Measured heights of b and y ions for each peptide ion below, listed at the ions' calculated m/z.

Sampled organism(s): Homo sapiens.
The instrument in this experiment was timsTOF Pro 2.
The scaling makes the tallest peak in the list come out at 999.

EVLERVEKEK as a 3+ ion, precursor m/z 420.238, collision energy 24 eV
459.256;999 y7++
515.798;928 y8++
565.332;494 y9++
556.801;490 b9++
627.346;399 b5
1030.589;284 y8
394.735;245 y6++
855.457;237 b7
533.293;221 y4
404.250;194 y3
983.552;190 b8
632.361;186 y5
276.155;170 y2
229.118;166 b2

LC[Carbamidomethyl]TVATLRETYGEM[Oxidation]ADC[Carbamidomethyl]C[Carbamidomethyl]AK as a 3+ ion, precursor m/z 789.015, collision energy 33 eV
910.884;999 y15++
821.384;890 b14++
654.834;858 b11++
1046.461;793 y18++
946.403;727 y16++
1126.476;727 y19++
274.122;717 b2
474.238;717 b4
661.247;640 y11++
747.867;619 b13++
529.191;608 y9++
1057.375;586 y9
522.779;576 b9++
573.303;565 b10++
458.258;554 b8++
610.723;543 y10++
375.170;532 b3
724.275;510 y6
725.768;467 y12++
538.211;456 y4
995.937;391 y17++
759.407;369 b7
1220.438;369 y10
1000.353;358 y8
378.181;348 y3
545.275;326 b5
803.818;315 y13++
871.311;152 y7
653.238;119 y5

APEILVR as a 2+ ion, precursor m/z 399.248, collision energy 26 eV
629.398;999 y5
500.355;884 y4
726.451;538 y6
387.271;500 y3
274.187;474 y2

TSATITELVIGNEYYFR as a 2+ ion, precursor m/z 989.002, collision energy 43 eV
916.499;999 b9
1061.505;834 y8
948.421;549 y7
1086.604;415 b11
474.256;410 b5
575.304;361 b6
1160.573;308 y9
777.357;299 y5
704.346;272 b7
322.187;259 y2
1029.583;250 b10
485.251;232 y3
1616.832;223 y13
361.172;210 b4
648.314;156 y4
1503.748;156 y12
1402.700;152 y11
891.400;143 y6
1329.690;134 b13
1273.658;116 y10
1200.647;112 b12
817.430;103 b8

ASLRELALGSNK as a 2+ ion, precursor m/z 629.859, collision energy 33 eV
428.262;999 b4
741.425;898 b7
589.330;809 y6
557.304;797 b5
854.509;734 b8
405.209;696 y4
1112.606;696 b11
518.293;607 y5
348.188;557 y3
911.531;557 b9
670.388;430 b6
998.563;379 b10
831.457;367 y8
702.414;316 y7

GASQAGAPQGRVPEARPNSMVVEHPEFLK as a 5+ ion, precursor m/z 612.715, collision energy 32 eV
385.713;999 y6++
536.308;674 y4
499.769;618 y8++
407.265;606 y3
614.823;573 y10++
633.361;561 y5
415.194;550 b5
770.420;427 y6
998.531;427 y8
899.462;270 y7

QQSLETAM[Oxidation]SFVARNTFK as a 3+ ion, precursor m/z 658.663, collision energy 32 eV
694.853;999 y12++
758.368;971 b7
859.433;888 y15++
608.811;805 y10++
665.373;763 y5
835.478;749 y7
257.124;708 b2
759.375;680 y13++
535.293;611 y9++
736.410;444 y6
294.181;416 y2
923.462;333 y16++
509.272;305 y4
982.547;291 y8
644.329;153 y11++
1069.579;139 y9